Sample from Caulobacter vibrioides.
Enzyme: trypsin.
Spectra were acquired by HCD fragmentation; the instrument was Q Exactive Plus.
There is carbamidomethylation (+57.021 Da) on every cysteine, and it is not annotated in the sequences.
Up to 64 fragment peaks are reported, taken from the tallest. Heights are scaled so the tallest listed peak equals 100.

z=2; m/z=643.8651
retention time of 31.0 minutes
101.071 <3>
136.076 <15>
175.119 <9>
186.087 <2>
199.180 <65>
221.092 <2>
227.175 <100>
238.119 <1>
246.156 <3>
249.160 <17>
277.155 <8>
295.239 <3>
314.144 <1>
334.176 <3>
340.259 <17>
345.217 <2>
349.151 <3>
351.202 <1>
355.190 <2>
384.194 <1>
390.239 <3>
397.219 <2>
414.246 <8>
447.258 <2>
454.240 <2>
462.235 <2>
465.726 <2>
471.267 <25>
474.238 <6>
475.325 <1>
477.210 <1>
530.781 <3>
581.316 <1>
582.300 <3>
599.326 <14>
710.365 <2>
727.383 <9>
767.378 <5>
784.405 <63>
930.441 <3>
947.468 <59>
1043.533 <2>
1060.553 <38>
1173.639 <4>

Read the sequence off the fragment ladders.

With a charge of 2+, the precursor at m/z 643.8651 amounts to 1285.716 Da as a neutral molecule.

For the y series, read from the C-terminus and start from water plus a proton (19.018):
y1 175.119: +156.101 = R
y2 246.156: +71.037 = A
y4 414.246: +168.090 = possibly A + P
y5 471.267: +57.021 = G
y6 599.326: +128.059 = Q
y7 727.383: +128.057 = Q
y8 784.405: +57.022 = G
y9 947.468: +163.063 = Y
y10 1060.553: +113.085 = L/I
y11 1173.639: +113.086 = L/I
MH+ - last y ion: 113.08 = L/I

b series, read from the N-terminus, beginning at a proton (1.007):
b2 227.175: +226.168 = tentatively L/I + L/I
b3 340.259: +113.084 = L/I

That gives LLLYGQQG{168.090}AR; these steps do not settle the rest. Mass does not tell L from I, so L stands for either.

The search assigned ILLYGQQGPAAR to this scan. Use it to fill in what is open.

PA weighs 168.090, for the gap of 168.090.
The whole peptide comes to 1285.714 Da, against 1285.716 measured.

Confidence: near certain
Interpreted peaks:
mz,ion
227.175,b2
199.180,a2
784.405,y8
947.468,y9
1060.553,y10
471.267,y5
249.160,int(LY-CO)
340.259,b3
136.076,Imm-Y
599.326,y6
727.383,y7
175.119,y1
414.246,y4
277.155,int(LY)
474.238,y9++
767.378,y8-NH3
1173.639,y11
582.300,y6-NH3
246.156,y2
390.239,int(LLY)
349.151,int(YGQ)
101.071,Imm-Q
334.176,int(LYG)
930.441,y9-NH3
530.781,y10++
186.087,int(GQ)
465.726,y9-NH3++
462.235,int(LYGQ)
221.092,int(YG)
1043.533,y10-NH3
447.258,int(LLYG)
397.219,y4-NH3
454.240,y5-NH3
477.210,int(YGQQ)
384.194,y8-NH3++
314.144,int(GQQ)